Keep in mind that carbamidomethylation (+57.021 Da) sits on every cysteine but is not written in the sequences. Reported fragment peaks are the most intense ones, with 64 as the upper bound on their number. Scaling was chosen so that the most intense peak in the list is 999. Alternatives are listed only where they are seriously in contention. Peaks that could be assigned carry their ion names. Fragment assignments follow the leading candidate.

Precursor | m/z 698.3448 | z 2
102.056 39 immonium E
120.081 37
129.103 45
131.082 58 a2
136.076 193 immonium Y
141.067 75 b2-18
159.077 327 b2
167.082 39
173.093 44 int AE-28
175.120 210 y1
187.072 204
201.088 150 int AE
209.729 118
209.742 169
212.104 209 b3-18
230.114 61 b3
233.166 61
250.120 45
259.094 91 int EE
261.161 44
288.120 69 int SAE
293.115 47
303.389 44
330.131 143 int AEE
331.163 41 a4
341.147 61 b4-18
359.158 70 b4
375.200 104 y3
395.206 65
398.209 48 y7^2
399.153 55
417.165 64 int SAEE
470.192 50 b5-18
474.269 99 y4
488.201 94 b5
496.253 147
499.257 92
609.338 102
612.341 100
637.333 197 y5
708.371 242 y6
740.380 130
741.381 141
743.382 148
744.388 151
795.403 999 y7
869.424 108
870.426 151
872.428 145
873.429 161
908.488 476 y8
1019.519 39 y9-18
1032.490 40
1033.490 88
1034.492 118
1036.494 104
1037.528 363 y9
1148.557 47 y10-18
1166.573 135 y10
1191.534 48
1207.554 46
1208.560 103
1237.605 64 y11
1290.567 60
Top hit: ASAEEISAYVAER (very high)
PTMs: none; Molecular formula: C59H94N16O23; Monoisotopic mass: 1394.6678 Da; Precursor error: +5.2 ppm; Bond coverage: 10 of 12; From protein: Luciferin 4-monooxygenase (pdgy, Q9VXZ8); Taxon: Drosophila melanogaster; Neutral mass: 1394.675 Da; Residues the ladder does not order: A1-S2, A11-E12

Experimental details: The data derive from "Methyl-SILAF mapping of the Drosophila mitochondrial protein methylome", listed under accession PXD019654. Source species: Drosophila melanogaster. Digested with trypsin. The method of fragmentation was HCD.